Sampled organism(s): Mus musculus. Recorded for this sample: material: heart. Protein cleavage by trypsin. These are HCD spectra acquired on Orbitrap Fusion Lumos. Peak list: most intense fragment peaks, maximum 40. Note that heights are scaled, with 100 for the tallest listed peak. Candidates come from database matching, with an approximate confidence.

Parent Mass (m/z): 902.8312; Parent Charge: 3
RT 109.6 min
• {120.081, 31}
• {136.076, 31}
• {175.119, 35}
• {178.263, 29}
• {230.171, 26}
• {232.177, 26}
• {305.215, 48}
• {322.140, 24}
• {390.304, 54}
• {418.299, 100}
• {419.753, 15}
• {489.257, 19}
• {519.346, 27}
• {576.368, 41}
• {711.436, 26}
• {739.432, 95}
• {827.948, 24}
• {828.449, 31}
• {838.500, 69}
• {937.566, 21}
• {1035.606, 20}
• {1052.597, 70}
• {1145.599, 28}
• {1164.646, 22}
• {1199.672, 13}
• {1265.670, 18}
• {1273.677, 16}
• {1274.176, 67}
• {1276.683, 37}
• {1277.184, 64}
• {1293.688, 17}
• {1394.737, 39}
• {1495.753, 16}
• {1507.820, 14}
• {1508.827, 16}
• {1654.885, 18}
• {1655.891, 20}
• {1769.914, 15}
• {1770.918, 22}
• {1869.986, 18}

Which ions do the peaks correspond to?
F immonium = 120.08, Y immonium = 136.08, y1 = 175.12, cleaved tag = 305.22, int. TGY = 322.14, a1 = 390.30, b1 = 418.30, y3 = 489.26, b2 = 519.35, b3 = 576.37, a4 = 711.44, b4 = 739.43, y10(2+) = 827.95, y10(2+) M+1 = 828.45, b5 = 838.50, b6 = 937.57, y5 = 1035.61, b7 = 1052.60, y6 = 1164.65, b8 = 1199.67, y7 = 1293.69, y8 = 1394.74, y9 = 1507.82, y9 M+1 = 1508.83, y10 = 1654.89, y10 M+1 = 1655.89, y11 = 1769.91, y11 M+1 = 1770.92

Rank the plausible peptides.
[TMTpro]-ITGYVVDFLTEENK[TMTpro]WQR [firm, 99%]

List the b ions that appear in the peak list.
b1, b2, b3, b4, b5, b6, b7 and b8.

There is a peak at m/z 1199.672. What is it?
m/z 1199.672 represents b8, namely the first 8 residues (ITGYVVDF), charge 1+.

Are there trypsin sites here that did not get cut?
It contains 1, located after K14.